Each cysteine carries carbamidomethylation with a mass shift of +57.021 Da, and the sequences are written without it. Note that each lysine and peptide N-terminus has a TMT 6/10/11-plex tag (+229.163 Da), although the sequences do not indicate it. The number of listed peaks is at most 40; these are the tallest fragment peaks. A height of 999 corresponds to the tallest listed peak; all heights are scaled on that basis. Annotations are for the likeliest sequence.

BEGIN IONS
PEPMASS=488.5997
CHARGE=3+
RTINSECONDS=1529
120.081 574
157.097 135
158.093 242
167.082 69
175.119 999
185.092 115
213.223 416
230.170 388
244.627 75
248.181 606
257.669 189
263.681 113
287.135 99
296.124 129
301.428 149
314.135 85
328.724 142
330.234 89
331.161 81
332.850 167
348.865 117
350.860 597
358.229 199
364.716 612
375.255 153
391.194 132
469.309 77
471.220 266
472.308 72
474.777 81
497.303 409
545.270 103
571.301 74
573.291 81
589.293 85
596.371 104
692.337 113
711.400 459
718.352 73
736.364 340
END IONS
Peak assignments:
mz,ion
175.119,y1 +R
391.194,y3 +SE
244.627,y4²⁺ +P
589.293,y5 +T
736.364,y6 +F
358.229,b1 +Q
257.669,b2²⁺ +R
364.716,b4²⁺ +VD
158.093,y1-NH3
287.135,y2-NH3
471.220,y4-NH3
718.352,y6-H2O
545.270,y9-NH3²⁺
497.303,b2-NH3
596.371,b3-NH3
711.400,b4-NH3
330.234,a1
157.097,int PS-CO
167.082,int PS-H2O
185.092,int PS
296.124,int PSE-H2O
314.135,int PSE
120.081,imm. F
230.170,cleaved tag
ID: QRVDFTPSER (0.99)
Modifications: only the fixed ones
Error: +2.8 ppm
Explained intensity: 66%
Cleavages seen: 7 of 9
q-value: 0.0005
From protein: Vacuolar protein sorting-associated protein 18 homolog (Vps18, Q8R307)
Protein positions: 47-56
Taxon: Mus musculus
Observed mass: 1462.777 Da
Residues the ladder does not order: V3-D4, S8-E9

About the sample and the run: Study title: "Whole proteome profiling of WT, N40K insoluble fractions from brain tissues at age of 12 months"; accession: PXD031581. Source species: Mus musculus. Sample conditions: run type: fraction series; material: hippocampus; time: 12 months of age; extract: RIPA-insoluble fraction (8 M urea, 2% SDS); tmt mix: wild type and N40K transgenic; fraction: 32. The digestion used trypsin. Fragmentation: HCD; instrument: Q Exactive HF.